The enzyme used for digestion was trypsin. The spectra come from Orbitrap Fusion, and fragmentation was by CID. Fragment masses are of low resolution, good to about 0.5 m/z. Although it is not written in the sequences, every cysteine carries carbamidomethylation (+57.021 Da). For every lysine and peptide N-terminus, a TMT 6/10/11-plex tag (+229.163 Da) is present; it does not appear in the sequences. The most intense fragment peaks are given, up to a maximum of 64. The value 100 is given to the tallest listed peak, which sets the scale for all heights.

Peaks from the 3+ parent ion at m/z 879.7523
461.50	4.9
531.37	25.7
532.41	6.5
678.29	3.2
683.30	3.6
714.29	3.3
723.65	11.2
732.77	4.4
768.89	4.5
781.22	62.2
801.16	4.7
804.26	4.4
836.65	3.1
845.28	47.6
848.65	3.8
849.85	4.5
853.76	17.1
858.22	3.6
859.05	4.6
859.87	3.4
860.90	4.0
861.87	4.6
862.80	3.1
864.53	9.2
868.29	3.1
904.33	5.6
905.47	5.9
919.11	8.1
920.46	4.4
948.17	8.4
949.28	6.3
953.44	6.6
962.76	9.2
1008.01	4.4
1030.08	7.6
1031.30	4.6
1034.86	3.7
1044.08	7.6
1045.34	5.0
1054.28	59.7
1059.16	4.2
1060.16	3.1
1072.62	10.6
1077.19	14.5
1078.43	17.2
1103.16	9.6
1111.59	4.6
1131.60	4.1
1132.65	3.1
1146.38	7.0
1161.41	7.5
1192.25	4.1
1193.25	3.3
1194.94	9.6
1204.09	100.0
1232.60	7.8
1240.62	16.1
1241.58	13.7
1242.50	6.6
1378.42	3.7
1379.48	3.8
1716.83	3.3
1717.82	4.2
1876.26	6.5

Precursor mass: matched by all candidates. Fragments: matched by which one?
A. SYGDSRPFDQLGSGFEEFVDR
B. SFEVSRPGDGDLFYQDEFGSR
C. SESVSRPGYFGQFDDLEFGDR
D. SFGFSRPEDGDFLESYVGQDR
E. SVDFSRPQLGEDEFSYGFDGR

SVDFSRPQLGEDEFSYGFDGR, choice E. Matched b and y ions stand at 2 for A, 1 for B, 8 for C, 3 for D and 22 for E.

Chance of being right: 99%
Assigned peaks: 781.22 (b12 2+); 1054.28 (y18 2+); 845.28 (b13 2+); 531.37 (b3); 1077.19 (y9); 723.65 (b11 2+); 1072.62 (b17 2+); 1194.94 (b19-NH3 2+ or b19-H2O 2+); 962.76 (b15 2+); 948.17 (y8); 919.11 (b14 2+); 1044.08 (b16 2+); 1146.38 (b8); 532.41 (b3 M+1); 949.28 (y8 M+1); 904.33 (b6-NH3); 801.16 (y7); 1111.59 (y19 2+); 1059.16 (y9-H2O); 1192.25 (y10); 1379.48 (y12 M+1); 1378.42 (y12); 1034.86 (b16-H2O 2+); 1193.25 (y10 M+1); 678.29 (b4)